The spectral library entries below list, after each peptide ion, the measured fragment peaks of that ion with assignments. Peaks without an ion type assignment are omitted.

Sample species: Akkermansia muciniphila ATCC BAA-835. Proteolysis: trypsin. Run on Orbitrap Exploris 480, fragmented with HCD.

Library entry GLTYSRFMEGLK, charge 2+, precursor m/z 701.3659
104.053/212 imm M;
129.102/887 y1-H2O;
130.086/587 y1-NH3;
136.076/228 imm Y;
143.118/715 a2;
147.113/1000 y1;
171.113/350 b2;
254.150/96 b3-H2O;
260.197/170 y2;
317.219/486 y3;
446.262/143 y4;
565.787/106 y9++;
616.310/386 y10++;
678.360/127 b6;
692.359/211 prec-H2O++;
692.859/267 prec-H2O++ M+1;
724.367/77 y6;
825.425/83 b7;
880.469/82 y7;
950.482/97 y8-NH3;
956.468/195 b8;
967.500/249 y8;
1057.512/207 a9;
1085.509/524 b9;
1114.532/146 a10;
1130.567/278 y9;
1142.529/737 b10;
1214.590/88 y10-NH3;
1227.621/487 a11;
1231.611/312 y10;
1255.614/484 b11;
1256.617/484 b11 M+1
Chance of being right: 99%

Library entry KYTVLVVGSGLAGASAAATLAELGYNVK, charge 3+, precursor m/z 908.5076
129.102/197 y1-H2O;
136.076/113 imm Y;
147.113/140 y1;
246.181/98 y2;
343.199/65 y3-NH3;
360.225/284 y3;
492.281/95 b4;
493.785/82 b10-H2O++;
523.287/308 y4;
559.336/97 b11++;
580.309/621 y5;
594.854/116 b12++;
605.367/201 b5;
623.362/145 b13++;
658.882/123 b14++;
693.394/541 y6;
702.396/93 b15++;
704.436/442 b6;
728.911/130 b16-H2O++;
773.433/107 b17++;
803.502/417 b7;
822.438/481 y7;
850.475/104 b19-H2O++;
860.526/73 b8;
893.475/1000 y8;
947.558/77 b9;
1004.576/267 b10;
1006.558/408 y9;
1010.538/69 y22++;
1089.598/144 y10-H2O;
1107.602/507 y10;
1117.659/235 b11;
1160.622/101 y11-H2O;
1178.643/455 y11;
1188.695/175 b12;
1231.671/82 y12-H2O;
1245.712/84 b13;
1249.680/315 y12;
1320.714/121 y13;
1407.755/128 y14
Chance of being right: 99%

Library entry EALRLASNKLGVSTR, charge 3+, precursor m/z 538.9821
173.092/39 a2;
175.119/46 y1;
201.088/23 b2;
276.169/23 y2;
363.199/84 y3;
380.737/45 y7++;
452.262/33 b4-H2O;
470.272/28 b4;
483.279/37 b9-H2O++;
483.774/43 b9-NH3++;
519.289/1000 y5;
532.979/83 prec-H2O+++;
533.307/229 prec-NH3+++;
548.827/202 b10++;
565.342/41 b5-H2O;
577.342/28 b11++;
632.373/490 y6;
636.383/103 b6-H2O;
654.392/89 b6;
707.928/30 y13++;
723.417/70 b7-H2O;
741.425/76 b7;
760.475/27 y7;
827.477/26 a8;
837.461/60 b8-H2O;
855.470/200 b8;
966.531/26 b9-NH3;
983.564/121 b9
Chance of being right: 99%

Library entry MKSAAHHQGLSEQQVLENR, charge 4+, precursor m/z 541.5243
101.071/254 imm Q;
102.055/47 imm E;
104.053/52 imm M;
110.072/45 imm H;
175.119/103 y1;
260.143/59 b2;
266.149/49 y4++;
272.136/57 y2-NH3;
289.162/202 y2;
370.707/44 y6-H2O++;
400.194/42 y3-H2O;
469.225/78 b13+++;
474.726/58 b9++;
514.264/58 y4-NH3;
531.286/1000 y4;
565.780/128 b11-H2O++;
574.785/172 b11++;
626.306/53 b6;
630.363/431 y5;
630.799/83 b12-NH3++;
639.306/335 b12++;
694.332/65 b13-H2O++;
694.824/47 b13-NH3++;
703.336/292 b13++;
741.388/91 y6-NH3;
758.415/157 y6;
758.853/65 b14-NH3++;
767.366/193 b14++
Chance of being right: 98%